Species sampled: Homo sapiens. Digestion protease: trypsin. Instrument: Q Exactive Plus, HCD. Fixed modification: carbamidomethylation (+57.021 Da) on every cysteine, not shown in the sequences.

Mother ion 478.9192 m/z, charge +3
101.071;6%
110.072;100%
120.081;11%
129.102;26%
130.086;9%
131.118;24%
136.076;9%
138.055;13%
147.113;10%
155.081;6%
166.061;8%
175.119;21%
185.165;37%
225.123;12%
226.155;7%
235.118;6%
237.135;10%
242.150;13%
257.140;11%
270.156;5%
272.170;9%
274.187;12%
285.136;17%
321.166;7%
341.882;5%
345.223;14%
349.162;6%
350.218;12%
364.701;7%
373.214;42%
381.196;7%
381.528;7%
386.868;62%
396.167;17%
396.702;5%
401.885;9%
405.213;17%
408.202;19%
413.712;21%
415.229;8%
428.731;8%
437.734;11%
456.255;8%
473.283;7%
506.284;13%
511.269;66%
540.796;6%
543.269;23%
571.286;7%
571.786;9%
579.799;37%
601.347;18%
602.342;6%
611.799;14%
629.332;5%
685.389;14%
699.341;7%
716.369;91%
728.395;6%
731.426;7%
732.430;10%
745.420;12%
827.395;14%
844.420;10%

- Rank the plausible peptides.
  LVHFEPHM[Oxidation]RPR
Reliability: almost certain

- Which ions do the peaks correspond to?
  immonium H at 110.072 | immonium F at 120.081 | y1+ at 175.119 | a2+ at 185.165 | y2+ at 272.170 | b3+ at 350.218 | y6-CH4SO++ at 373.214 | y6-NH3++ at 396.702 | y6++ at 405.213 | y9+++ at 408.202 | y8-CH4SO++ at 511.269 | y8++ at 543.269 | y9-CH4SO++ at 579.799 | y9++ at 611.799 | y6-CH4SO+ at 745.420